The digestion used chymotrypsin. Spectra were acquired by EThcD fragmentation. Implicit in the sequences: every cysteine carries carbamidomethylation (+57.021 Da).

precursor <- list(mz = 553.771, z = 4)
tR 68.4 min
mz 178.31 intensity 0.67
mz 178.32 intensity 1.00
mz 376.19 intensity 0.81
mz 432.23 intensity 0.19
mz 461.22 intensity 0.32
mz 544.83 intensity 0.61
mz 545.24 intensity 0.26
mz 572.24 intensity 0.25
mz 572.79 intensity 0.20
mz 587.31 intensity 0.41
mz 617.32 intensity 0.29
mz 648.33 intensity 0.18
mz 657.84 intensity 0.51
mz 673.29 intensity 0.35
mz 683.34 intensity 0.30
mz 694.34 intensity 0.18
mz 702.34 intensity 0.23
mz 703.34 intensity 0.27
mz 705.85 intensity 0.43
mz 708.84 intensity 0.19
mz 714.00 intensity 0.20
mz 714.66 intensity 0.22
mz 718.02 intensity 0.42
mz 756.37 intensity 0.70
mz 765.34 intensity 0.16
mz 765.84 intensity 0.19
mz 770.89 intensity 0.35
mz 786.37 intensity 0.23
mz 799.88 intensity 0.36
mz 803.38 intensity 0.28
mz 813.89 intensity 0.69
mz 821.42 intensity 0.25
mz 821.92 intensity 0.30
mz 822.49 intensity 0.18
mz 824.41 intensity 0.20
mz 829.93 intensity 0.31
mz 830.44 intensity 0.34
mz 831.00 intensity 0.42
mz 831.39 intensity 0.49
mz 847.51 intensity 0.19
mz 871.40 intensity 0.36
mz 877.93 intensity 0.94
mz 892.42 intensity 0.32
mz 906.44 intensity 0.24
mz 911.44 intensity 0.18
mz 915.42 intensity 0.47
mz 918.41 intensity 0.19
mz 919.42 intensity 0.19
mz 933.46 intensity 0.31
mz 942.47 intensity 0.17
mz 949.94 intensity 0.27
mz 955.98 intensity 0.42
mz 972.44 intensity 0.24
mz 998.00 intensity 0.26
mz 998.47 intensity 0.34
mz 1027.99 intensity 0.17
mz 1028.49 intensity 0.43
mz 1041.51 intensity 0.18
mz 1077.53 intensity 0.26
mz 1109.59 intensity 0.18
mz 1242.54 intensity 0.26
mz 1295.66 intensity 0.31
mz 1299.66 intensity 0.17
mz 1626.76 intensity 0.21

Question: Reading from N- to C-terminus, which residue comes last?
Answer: Y, tyrosine.

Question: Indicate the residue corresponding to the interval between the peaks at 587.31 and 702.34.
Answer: Spacing 115.03 -> aspartate (D), residue mass 115.03.

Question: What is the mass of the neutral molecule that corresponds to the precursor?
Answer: Using (m/z − 1.00728) × 4, the mass is 2211.055 Da.

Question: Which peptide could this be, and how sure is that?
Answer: DSQSHTLEGLPLDTDKGVHY, confident

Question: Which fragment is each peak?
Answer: y10^2+ (572.79), y12^2+ (657.84), z5 (587.31), z6 (702.34), z7 (803.38), z8 (918.41), z14^2+ (770.89), z15^2+ (821.42), z17^2+ (933.46), z19^3+ (694.34), c5 (572.24), c6 (673.29), c7 (786.37), c8 (915.42), c9 (972.44), c12 (1295.66), c12^2+ (648.33), c13^2+ (705.85), c14^2+ (756.37), c15 (1626.76), c15^2+ (813.89), c16^2+ (877.93), c17^2+ (906.44), c18^2+ (955.98), c19^3+ (683.34), z6+H (703.34), z8+H (919.42), z12+H (1299.66), z15^2+ M+1 (821.92)

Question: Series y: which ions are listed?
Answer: y10 and y12.

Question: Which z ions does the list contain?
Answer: z5, z6, z7, z8, z14, z15, z17 and z19.

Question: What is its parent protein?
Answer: Dystroglycan 1 (DAG1, Q14118), residues 111 to 130.